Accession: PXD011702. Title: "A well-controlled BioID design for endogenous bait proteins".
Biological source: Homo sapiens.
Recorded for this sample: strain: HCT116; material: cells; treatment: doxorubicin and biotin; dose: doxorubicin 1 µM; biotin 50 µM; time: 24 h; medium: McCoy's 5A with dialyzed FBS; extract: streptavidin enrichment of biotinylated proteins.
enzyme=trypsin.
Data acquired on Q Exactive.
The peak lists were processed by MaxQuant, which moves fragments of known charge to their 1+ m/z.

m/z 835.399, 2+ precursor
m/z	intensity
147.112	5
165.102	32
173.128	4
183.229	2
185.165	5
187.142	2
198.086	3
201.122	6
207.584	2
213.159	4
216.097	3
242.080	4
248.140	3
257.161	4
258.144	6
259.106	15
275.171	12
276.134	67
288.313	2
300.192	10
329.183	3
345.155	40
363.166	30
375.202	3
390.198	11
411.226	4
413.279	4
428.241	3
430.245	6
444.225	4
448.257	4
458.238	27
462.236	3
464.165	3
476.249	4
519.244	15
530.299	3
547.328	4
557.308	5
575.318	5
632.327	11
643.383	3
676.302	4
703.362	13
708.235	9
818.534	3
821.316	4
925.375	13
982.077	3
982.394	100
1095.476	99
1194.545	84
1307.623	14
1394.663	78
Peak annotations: 147.112: y1 +K, 275.171: y2 +Q, 390.198: y3 +D, 519.244: y4 +E, 632.327: y5 +L, 703.362: y6 +A, 925.375: y7 +C[Cysteinyl], 982.394: y8 +G, 1095.476: y9 +I, 1194.545: y10 +V, 1307.623: y11 +I, 1394.663: y12 +S, 276.134: b2 +FQ, 363.166: b3 +S, 476.249: b4 +I, 575.318: b5 +V, 257.161: y2-H2O, 258.144: y2-NH3, 259.106: b2-NH3, 345.155: b3-H2O, 458.238: b4-H2O, 557.308: b5-H2O, 248.140: a2, 448.257: a4, 173.128: int. SI-CO, 185.165: int. IV-CO, 198.086: int. QS-H2O, 201.122: int. SI, 213.159: int. IV, 216.097: int. QS, 300.192: int. SIV, 329.183: int. QSI, 464.165: int. IGC[Cysteinyl]A
First choice: FQSIVIGC[Cysteinyl]ALEDQK
Confidence: probable
Modified residues: cysteinylation on C8
Intensity explained: 87%
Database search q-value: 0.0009
Species: Homo sapiens
Neutral mass: 1668.783 Da
Residues whose order the peaks leave open: F1-Q2